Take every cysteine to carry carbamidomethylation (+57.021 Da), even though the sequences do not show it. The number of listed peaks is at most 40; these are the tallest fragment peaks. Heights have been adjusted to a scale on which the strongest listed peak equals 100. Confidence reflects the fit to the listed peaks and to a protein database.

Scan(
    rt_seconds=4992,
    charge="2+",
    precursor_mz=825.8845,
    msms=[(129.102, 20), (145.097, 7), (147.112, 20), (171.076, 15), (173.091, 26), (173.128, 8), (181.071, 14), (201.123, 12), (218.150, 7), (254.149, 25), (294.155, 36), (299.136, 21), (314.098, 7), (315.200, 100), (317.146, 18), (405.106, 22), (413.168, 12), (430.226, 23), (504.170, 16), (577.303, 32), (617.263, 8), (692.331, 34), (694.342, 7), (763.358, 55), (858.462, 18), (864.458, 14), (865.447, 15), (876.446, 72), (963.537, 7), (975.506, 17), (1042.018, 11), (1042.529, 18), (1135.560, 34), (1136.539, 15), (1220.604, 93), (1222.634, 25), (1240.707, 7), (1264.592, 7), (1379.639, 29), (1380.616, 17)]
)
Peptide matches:
- ATVDECVLADFDPAK (prob. 0.99)
Modified residues: only the fixed ones; Elemental formula: C71H111N17O26S; Share of listed intensity explained: 57%; Backbone bonds with an ion: 13 of 14; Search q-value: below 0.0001; Source protein: Mitochondrial protein import protein MAS5 (YDJ1, P25491); Protein positions: 365-379; Organism: Saccharomyces cerevisiae; Precursor neutral mass: 1649.754 Da; Residues the ladder does not order: A1-T2
Marked peaks:
y3: 315.200
y8: 876.446
y7: 763.358
y6: 692.331
y10: 1135.560
y5: 577.303
y12: 1379.639
b2: 173.091
b3-H2O: 254.149
y4: 430.226
DEC internal: 405.106
y1: 147.112
y1-H2O: 129.102
y9: 975.506
y2-NH3: 201.123
y11: 1264.592
a2: 145.097
y2: 218.150

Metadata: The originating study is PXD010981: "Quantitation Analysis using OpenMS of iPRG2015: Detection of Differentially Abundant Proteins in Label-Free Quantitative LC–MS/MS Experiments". Sample origin: Saccharomyces cerevisiae. Sample details: strain: S288c (ATCC 204508); material: tryptic digest of whole cells with spiked-in protein digests; spike-in mixture: sample 1. Enzymatic digestion was performed using trypsin. The fragmentation method was HCD, and the measurements were made on Q Exactive.